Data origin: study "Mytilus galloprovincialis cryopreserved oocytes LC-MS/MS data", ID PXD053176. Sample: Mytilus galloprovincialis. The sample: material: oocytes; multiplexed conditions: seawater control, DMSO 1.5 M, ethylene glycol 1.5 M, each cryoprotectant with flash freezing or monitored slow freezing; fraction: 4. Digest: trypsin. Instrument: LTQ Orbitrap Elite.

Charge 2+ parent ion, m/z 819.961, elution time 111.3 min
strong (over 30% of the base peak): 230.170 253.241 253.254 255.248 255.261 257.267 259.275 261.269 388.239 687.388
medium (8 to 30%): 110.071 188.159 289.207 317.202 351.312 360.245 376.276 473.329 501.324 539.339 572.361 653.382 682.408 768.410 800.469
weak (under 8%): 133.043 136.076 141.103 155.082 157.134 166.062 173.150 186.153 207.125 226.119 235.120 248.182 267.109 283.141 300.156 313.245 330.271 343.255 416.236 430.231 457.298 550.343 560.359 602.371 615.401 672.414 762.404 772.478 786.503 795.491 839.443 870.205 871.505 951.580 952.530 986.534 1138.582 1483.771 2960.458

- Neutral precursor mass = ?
  The m/z less the proton mass (1.00728), all multiplied by 2, is 1637.907 Da.

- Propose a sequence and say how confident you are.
  [+229.1629]-SAIADLAN[+0.9840]NYK[+229.1629] [0.99]

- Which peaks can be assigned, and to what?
  136.076 immonium Y; 230.170 whole tag; 289.207 a1; 300.156 int. IAD; 317.202 b1; 360.245 a2; 376.276 y1; 388.239 b2; 473.329 a3; 501.324 b3; 539.339 y2; 572.361 b4; 653.382 y3; 687.388 b5; 768.410 y4; 772.478 a6; 800.469 b6; 839.443 y5; 871.505 b7; 952.530 y6; 986.534 b8

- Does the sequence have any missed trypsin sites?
  It has none.

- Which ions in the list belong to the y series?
  y1, y2, y3, y4, y5 and y6.

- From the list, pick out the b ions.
  b1, b2, b3, b4, b5, b6, b7 and b8.

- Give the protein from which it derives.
  Aconitate hydratase, mitochondrial (MGAL_10B008954, A0A8B6CGZ3), residues 315 to 325.